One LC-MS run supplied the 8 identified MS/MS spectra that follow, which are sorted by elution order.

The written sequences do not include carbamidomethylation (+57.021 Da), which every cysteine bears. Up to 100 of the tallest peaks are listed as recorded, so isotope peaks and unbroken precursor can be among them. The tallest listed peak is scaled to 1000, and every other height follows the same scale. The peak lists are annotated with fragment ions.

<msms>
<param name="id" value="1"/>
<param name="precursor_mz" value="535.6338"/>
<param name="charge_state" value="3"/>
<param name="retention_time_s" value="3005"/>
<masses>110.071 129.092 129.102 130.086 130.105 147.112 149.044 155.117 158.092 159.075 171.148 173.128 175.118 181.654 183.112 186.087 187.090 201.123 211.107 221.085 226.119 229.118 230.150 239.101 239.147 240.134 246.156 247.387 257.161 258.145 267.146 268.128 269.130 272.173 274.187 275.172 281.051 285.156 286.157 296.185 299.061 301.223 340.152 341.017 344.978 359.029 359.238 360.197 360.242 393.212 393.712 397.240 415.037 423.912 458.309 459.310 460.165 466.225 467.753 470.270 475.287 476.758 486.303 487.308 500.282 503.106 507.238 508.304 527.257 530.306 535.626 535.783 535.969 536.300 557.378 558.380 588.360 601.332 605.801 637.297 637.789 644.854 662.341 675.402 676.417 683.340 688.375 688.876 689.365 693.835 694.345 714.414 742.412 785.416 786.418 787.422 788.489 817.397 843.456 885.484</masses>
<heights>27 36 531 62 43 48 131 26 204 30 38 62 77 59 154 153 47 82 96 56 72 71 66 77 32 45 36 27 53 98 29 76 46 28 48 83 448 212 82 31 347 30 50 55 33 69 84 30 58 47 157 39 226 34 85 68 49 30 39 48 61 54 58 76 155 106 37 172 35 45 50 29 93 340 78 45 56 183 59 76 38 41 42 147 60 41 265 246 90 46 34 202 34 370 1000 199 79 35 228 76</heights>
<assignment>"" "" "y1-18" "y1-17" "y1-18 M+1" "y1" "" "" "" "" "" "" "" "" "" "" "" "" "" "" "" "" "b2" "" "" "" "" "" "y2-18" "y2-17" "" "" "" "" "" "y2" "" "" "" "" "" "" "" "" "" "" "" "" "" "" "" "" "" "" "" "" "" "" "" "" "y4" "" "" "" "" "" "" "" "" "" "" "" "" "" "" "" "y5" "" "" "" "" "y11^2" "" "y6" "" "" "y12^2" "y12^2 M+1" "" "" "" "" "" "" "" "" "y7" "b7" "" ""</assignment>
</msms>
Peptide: TKSDQEKLSLSIQK
Confidence: highly likely
Runners-up: -
From protein: Elongation factor G (fusA, P9WNM7) | Position in protein: 421-434
Likely also present: NAVPSDLTPR/2 at m/z 535.29, with 175.12 is y1, 186.09 is b2, 272.17 is y2, 285.16 is b3, 486.30 is y4, 601.33 is y5, 785.42 is y7

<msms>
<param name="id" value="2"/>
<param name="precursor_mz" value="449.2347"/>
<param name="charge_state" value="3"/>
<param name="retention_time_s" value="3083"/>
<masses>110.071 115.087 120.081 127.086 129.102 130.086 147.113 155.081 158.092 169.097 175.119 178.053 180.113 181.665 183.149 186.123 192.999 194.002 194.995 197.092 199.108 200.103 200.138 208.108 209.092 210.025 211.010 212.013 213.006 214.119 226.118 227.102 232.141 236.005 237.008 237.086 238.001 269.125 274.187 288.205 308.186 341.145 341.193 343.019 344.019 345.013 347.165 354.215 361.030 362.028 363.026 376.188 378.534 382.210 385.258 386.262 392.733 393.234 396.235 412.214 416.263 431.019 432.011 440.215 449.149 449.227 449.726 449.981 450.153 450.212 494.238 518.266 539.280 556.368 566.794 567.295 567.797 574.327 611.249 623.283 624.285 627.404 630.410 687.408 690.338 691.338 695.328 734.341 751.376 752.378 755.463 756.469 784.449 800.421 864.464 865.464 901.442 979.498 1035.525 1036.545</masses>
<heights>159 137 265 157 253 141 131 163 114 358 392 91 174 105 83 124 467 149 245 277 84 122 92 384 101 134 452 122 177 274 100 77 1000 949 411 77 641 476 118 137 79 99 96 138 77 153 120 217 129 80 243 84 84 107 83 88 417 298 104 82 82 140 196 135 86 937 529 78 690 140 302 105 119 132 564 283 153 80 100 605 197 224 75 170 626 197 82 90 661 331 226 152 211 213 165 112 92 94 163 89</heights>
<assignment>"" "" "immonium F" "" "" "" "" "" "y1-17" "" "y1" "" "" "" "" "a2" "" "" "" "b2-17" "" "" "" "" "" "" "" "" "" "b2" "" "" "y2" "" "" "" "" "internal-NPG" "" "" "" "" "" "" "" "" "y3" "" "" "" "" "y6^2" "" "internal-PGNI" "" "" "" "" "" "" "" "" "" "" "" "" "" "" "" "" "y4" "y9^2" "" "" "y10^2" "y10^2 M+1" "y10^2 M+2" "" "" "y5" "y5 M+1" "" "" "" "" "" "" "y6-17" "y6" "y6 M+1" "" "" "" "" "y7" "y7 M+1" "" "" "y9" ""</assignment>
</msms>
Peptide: VNPGNIKEFDGR
Confidence: almost certain
Runners-up: -
From protein: 4-hydroxy-3-methylbut-2-en-1-yl diphosphate synthase (flavodoxin) (ispG, P9WKG3) | Position in protein: 116-127

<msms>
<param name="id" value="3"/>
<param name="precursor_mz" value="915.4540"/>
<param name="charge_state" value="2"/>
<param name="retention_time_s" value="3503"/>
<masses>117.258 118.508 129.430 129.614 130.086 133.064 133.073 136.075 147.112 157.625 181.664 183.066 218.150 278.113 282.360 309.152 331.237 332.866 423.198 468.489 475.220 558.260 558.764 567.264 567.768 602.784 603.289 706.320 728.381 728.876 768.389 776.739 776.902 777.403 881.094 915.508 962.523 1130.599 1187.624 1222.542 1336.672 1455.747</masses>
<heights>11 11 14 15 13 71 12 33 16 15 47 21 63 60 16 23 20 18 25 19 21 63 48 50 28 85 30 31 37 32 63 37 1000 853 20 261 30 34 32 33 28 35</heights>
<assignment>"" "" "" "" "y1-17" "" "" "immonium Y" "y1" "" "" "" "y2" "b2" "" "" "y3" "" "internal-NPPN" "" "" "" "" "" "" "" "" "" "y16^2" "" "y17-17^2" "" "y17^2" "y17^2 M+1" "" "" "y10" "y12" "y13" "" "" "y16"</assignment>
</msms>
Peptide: YNPPNGGPADTAATTAIAK
Confidence: highly likely
Runners-up: -
From protein: Probable phosphoglucomutase PgmA (Glucose phosphomutase) (PGM) (pgmA, I6Y2G3) | Position in protein: 158-176

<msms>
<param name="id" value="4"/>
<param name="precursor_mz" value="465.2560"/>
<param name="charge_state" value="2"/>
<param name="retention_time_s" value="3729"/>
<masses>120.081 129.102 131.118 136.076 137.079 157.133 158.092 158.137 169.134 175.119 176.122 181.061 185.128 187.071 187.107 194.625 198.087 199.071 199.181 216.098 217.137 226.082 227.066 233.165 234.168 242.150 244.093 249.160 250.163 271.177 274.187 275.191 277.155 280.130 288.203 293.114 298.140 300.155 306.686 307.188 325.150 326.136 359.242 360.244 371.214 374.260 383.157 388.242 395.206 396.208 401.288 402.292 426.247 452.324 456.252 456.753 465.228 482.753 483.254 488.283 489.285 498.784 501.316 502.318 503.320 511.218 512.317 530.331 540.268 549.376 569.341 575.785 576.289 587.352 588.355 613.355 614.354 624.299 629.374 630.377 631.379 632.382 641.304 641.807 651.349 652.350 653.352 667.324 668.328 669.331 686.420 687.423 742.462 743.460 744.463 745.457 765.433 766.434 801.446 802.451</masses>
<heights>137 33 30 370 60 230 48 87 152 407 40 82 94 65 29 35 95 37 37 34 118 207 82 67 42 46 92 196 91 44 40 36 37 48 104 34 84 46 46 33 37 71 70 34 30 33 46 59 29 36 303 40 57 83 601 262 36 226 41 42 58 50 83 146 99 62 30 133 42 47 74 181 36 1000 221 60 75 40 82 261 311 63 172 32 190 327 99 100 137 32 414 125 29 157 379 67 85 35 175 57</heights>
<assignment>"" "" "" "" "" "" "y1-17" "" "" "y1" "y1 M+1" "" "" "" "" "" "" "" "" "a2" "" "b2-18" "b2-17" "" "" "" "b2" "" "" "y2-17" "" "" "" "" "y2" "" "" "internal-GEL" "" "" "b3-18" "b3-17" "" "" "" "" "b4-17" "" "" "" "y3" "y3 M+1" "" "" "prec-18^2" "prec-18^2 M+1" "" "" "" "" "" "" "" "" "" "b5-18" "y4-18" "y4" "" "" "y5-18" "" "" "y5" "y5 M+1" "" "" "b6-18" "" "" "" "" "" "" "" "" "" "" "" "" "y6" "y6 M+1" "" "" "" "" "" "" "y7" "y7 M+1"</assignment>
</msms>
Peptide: QDVGELLR
Confidence: almost certain
Runners-up: -
From protein: NAD-specific glutamate dehydrogenase (gdh, O53203) | Position in protein: 220-227

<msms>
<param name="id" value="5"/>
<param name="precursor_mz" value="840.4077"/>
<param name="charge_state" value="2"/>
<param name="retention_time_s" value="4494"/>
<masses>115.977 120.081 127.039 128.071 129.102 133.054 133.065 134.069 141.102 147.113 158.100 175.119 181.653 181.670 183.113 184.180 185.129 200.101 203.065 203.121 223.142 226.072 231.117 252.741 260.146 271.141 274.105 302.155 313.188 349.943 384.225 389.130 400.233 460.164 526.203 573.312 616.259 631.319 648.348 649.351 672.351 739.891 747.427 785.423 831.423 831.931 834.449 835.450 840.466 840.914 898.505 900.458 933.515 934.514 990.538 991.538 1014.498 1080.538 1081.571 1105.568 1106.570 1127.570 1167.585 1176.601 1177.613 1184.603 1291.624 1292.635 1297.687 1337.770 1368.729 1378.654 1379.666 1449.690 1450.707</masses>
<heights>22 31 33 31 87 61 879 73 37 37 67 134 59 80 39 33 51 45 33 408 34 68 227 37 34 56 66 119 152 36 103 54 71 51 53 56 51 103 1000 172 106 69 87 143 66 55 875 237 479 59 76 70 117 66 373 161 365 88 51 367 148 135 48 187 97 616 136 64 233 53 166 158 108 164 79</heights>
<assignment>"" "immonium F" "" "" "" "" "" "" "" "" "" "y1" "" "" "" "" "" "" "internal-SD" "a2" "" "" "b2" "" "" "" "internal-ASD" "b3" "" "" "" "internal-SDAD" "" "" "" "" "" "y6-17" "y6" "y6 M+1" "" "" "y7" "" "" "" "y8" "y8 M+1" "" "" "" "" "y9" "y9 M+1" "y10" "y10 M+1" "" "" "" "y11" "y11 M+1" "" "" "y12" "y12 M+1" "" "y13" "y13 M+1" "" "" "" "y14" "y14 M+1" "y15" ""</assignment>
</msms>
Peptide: MVASDADGVSVPAGFTR
Confidence: almost certain
Runners-up: -
From protein: Possible lipoprotein peptidase LpqM (lpqM, P96265) | Position in protein: 461-477
Likely also present: LAQALGINDLGNTPQR/2 at m/z 840.95, with 185.13 is b2, 313.19 is b3, 384.23 is b4, 400.23 is y3, 785.42 is y7, 900.46 is y8, 1014.50 is y9, 1184.60 is y11, 1297.69 is y12, 1368.73 is y13

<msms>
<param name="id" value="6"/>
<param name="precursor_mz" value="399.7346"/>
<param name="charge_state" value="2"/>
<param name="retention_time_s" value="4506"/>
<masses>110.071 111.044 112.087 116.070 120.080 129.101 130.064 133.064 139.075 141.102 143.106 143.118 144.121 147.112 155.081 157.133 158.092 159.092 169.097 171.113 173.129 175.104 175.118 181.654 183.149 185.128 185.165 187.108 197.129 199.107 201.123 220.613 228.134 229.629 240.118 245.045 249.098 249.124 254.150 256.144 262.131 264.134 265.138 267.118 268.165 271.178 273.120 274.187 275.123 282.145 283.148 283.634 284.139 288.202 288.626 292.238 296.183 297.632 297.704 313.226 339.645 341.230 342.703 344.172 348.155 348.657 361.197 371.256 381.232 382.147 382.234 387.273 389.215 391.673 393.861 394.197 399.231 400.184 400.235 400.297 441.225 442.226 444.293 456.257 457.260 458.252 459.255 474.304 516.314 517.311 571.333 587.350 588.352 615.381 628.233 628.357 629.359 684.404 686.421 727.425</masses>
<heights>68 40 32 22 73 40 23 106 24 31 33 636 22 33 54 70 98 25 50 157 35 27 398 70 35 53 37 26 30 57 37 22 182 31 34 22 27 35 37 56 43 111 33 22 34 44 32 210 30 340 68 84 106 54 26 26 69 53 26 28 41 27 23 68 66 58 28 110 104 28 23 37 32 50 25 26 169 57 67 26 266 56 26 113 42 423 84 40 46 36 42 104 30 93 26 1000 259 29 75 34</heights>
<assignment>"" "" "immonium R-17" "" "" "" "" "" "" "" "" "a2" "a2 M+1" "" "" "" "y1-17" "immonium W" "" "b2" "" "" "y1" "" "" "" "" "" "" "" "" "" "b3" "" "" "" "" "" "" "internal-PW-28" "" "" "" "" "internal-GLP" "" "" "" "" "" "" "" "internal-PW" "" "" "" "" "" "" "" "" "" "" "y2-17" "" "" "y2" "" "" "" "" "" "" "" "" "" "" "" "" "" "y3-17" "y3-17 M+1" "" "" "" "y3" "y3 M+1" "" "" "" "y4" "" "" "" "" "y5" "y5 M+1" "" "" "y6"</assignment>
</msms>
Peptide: AVGLPWR
Confidence: almost certain
Runners-up: -
From protein: Conserved protein (Rv0390, P95198) | Position in protein: 132-138

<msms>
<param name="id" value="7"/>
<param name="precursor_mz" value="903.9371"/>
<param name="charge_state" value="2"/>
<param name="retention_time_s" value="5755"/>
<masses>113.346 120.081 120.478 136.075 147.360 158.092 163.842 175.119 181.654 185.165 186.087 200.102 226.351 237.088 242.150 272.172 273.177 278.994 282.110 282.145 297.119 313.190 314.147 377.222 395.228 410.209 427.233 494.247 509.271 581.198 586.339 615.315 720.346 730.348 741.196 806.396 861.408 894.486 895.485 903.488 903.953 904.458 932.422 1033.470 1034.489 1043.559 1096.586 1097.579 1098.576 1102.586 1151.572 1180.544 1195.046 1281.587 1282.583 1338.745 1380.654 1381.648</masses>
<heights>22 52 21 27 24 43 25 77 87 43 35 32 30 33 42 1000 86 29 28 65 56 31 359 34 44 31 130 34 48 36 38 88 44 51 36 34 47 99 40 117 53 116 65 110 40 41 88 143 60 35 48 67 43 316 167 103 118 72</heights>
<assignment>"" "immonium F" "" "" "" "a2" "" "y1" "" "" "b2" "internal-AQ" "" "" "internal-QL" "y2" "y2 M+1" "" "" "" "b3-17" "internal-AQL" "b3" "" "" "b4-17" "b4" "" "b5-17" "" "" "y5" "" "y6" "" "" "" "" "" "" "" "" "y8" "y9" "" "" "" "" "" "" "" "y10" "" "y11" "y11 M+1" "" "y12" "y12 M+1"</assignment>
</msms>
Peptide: NAQLVTFTAMDIDDPR
Confidence: almost certain
Runners-up: -
From protein: ESX-3 secretion-associated protein EspG3 (espG3, P9WJC7) | Position in protein: 127-142

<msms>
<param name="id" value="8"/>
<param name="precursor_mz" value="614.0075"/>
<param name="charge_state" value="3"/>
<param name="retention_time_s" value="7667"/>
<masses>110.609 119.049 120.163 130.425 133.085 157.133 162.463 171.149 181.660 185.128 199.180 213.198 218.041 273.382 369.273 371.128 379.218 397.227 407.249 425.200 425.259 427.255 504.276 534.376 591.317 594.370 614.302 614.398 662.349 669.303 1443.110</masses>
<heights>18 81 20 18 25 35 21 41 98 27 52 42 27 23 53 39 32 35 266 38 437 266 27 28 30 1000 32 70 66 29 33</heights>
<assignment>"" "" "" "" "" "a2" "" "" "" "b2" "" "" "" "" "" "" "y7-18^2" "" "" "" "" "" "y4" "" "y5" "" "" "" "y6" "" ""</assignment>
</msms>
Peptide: LAVPDDVLELIASSIER
Confidence: highly likely
Runners-up: -
From protein: Chromosomal replication initiator protein DnaA (dnaA, P9WNW3) | Position in protein: 351-367

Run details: The sample was taken from Mycobacterium tuberculosis H37Rv. Proteins were digested with trypsin. Instrument | Orbitrap Eclipse.